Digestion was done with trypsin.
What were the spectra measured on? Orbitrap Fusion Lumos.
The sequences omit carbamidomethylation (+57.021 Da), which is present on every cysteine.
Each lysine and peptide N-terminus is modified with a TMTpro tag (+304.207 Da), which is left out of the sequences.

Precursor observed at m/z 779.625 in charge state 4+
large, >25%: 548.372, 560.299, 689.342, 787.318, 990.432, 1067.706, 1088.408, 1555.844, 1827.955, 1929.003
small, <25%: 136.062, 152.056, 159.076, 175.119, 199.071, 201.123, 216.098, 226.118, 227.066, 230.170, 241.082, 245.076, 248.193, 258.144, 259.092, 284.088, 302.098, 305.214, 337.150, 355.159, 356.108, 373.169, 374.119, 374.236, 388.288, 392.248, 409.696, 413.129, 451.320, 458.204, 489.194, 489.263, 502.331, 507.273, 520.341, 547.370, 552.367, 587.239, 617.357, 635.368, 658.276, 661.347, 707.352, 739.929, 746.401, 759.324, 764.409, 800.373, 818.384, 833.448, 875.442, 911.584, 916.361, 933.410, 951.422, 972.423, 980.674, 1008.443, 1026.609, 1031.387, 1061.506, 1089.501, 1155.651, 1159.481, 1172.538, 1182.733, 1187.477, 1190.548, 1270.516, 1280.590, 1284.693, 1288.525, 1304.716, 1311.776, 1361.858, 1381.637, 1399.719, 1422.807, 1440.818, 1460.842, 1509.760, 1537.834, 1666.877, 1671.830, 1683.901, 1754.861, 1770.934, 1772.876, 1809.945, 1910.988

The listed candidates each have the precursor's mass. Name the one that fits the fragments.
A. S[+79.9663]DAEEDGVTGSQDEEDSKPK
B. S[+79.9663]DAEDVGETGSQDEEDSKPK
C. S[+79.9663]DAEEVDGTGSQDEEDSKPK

A, i.e. S[+79.9663]DAEEDGVTGSQDEEDSKPK. Match counts for b and y ions: 20 for A, 17 for B and 18 for C.

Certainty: secure, 99%
Identified fragments: y2 = 548.372, b7-H3PO4 = 990.432, b4-H3PO4 = 689.342, b7 = 1088.408, y12 = 1929.003, y4 = 1067.706, b4 = 787.318, y8 = 1555.844, b3-H3PO4 = 560.299, y11 = 1827.955, b6-H3PO4 = 933.410, y5 = 1182.733, y7 = 1440.818, b2-H3PO4 = 489.263, whole tag = 305.214, b3 = 658.276, y6 = 1311.776, y1 = 451.320, b8-H3PO4 = 1089.501, b5-H3PO4 = 818.384, y10 = 1770.934, b2 = 587.239, b6 = 1031.387, b5 = 916.361, y9 = 1683.901, b8 = 1187.477, y12-H2O = 1910.988, int. EE-H2O = 241.082, y3 = 980.674, int. ED-H2O = 227.066, b9-H3PO4 = 1190.548, y9-NH3 = 1666.877, y11-H2O = 1809.945, int. EDG-H2O = 284.088, y7-H2O = 1422.807, int. SK-H2O = 502.331, int. EED-H2O = 356.108, int. SK = 520.341, int. ED = 245.076, int. TG = 159.076, a8 = 1159.481, int. EDG = 302.098, int. EE = 259.092, b9 = 1288.525, int. DSK-H2O = 617.357, b9-H2O = 1270.516, int. GVT = 258.144, int. SQ = 216.098, int. DGVT = 373.169, int. DSK = 635.368, y8-H2O = 1537.834, y9-H2O++ = 833.448, int. VT = 201.123, int. EDSK = 764.409, a4 = 759.324, int. EED = 374.119